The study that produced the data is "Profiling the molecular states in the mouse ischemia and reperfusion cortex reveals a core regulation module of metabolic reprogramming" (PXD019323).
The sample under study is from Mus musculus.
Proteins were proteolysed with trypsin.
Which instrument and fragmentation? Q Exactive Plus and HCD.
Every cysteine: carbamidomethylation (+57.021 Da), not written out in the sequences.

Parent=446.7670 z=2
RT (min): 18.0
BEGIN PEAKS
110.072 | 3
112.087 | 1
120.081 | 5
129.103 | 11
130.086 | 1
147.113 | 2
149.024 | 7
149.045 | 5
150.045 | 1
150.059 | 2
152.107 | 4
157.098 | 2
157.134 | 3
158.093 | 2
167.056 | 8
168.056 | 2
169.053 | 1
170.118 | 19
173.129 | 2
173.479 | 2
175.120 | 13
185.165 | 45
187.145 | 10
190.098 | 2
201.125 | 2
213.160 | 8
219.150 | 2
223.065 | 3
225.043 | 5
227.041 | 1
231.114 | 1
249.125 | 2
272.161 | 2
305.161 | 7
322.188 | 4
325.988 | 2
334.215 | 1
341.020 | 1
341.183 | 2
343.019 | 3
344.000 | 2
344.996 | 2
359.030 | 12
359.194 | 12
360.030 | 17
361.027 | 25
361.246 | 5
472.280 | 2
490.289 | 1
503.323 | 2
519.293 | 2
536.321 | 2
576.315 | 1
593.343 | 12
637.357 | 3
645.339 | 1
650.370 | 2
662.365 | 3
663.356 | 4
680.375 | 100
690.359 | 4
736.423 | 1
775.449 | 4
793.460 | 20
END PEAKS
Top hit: VLSGK[hydroxyisobutyryl]FR
Reliability: 90%
Molecular formula: C41H69N11O11 | Precursor error: +1.8 ppm | Explained intensity: 57% | Bonds covered: 6 of 6 | Protein's organism: Mus musculus | Neutral mass: 891.519 Da
Peak assignments: 112.087 R-NH3 immonium; 120.081 F immonium; 158.093 y1-NH3; 173.129 int(LS-CO); 175.120 y1; 185.165 a2; 201.125 int(LS); 213.160 b2; 272.161 int(GK[hydroxyisobutyryl]); 305.161 y2-NH3; 322.188 y2; 341.183 int(SGK[hydroxyisobutyryl]-H2O); 359.194 int(SGK[hydroxyisobutyryl]); 472.280 int(LSGK[hydroxyisobutyryl]); 519.293 y3-NH3; 536.321 y3; 576.315 y4-NH3; 593.343 y4; 662.365 y5-H2O; 680.375 y5; 775.449 y6-H2O; 793.460 y6